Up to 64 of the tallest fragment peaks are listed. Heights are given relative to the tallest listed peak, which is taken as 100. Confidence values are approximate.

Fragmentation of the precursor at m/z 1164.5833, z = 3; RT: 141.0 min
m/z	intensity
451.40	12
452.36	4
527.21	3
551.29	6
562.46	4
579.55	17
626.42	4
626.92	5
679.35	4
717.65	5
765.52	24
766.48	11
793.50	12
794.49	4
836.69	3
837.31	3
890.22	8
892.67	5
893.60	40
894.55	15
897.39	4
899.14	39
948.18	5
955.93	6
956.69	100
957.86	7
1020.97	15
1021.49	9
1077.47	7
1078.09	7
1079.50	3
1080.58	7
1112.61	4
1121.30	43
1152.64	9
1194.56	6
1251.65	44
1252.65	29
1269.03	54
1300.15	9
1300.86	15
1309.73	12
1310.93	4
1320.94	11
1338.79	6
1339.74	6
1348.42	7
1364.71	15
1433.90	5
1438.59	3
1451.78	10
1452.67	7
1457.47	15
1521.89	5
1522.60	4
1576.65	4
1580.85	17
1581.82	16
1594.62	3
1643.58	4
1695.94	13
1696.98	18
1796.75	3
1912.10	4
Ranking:
* (+304.21)-FVQNYPVVSIEDPFDQDDWGAWQK(+304.21), probability 99%
Mods: a TMTpro tag on the N-terminus and a TMTpro tag on K24
Elemental formula: C150[13C]14H233N33[15N]4O47
Calculated mass: 3490.7331 Da
Bond coverage: 18 of 23
Species: Mus musculus
Precursor neutral mass: 3490.728 Da
Cleavage: one end was not made by the enzyme
Marked peaks: 451.40: y1 | 452.36: b1 | 551.29: b2 | 562.46: y2-17 | 579.55: y2 | 626.42: b8^2 | 679.35: b3 | 765.52: y3 | 766.48: y3 isotope | 793.50: b4 | 794.49: b4 isotope | 836.69: y4 | 893.60: y5 | 894.55: y5 isotope | 899.14: y12^2 | 956.69: y13^2 | 1020.97: y14^2 | 1077.47: y15^2 | 1121.30: y16^2 | 1152.64: b7 | 1194.56: y7 | 1251.65: b8 | 1252.65: b8 isotope | 1269.03: y19^2 | 1300.15: b19^2 | 1309.73: y8 | 1310.93: y8 isotope | 1338.79: b9 | 1339.74: b9 isotope | 1433.90: b10-18 | 1451.78: b10 | 1452.67: b10 isotope | 1457.47: b22^2 | 1580.85: b11 | 1581.82: b11 isotope | 1695.94: b12

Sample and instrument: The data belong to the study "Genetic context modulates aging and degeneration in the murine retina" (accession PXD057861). The sample material stems from Mus musculus. Sample details: material: retina; mixed conditions: nine mouse strains at 4, 12 and 18 months, both sexes, plus pooled carrier channel. Digestion was done with trypsin. Instrument: Orbitrap Eclipse, CID. MS2 resolution: low (0.5 m/z tolerance).